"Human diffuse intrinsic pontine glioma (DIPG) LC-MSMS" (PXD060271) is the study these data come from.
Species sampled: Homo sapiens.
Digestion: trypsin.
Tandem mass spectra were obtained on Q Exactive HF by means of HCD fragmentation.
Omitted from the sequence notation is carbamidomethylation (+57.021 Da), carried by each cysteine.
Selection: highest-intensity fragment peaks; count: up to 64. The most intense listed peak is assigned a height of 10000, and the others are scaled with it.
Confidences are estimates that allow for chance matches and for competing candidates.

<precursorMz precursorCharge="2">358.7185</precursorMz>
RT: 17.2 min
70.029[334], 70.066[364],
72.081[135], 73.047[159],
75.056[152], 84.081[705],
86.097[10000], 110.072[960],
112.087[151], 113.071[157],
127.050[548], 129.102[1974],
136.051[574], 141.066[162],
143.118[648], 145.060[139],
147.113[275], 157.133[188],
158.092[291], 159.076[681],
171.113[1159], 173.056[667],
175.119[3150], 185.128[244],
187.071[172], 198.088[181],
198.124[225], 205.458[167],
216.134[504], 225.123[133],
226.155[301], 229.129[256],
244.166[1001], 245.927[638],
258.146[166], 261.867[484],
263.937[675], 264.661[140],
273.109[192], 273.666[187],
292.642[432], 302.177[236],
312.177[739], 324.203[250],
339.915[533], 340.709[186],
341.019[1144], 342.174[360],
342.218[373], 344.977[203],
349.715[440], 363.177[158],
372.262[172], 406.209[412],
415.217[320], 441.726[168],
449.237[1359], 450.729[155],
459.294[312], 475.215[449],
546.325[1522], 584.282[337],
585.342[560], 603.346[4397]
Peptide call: LGSSKPK
Est. probability: 98%
Also possible: none found
Elemental formula: C31H57N9O10 | Precursor mass error: -0.5 ppm | Matched intensity: 58% | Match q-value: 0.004
Ion assignments:
70.066	immonium P
84.081	immonium K-NH3
86.097	immonium L/I
127.050	internal GS-H2O
129.102	y(1)-H2O
143.118	a(2)
145.060	internal GS
147.113	y(1)
171.113	b(2)
198.124	internal SK-H2O
216.134	internal SK
226.155	y(2)-H2O
244.166	y(2)
258.146	b(3)
264.661	y(5)-H2O 2+
273.666	y(5) 2+
302.177	y(6) 2+
349.715	prec-H2O 2+
372.262	y(3)
459.294	y(4)
546.325	y(5)
585.342	y(6)-H2O
603.346	y(6)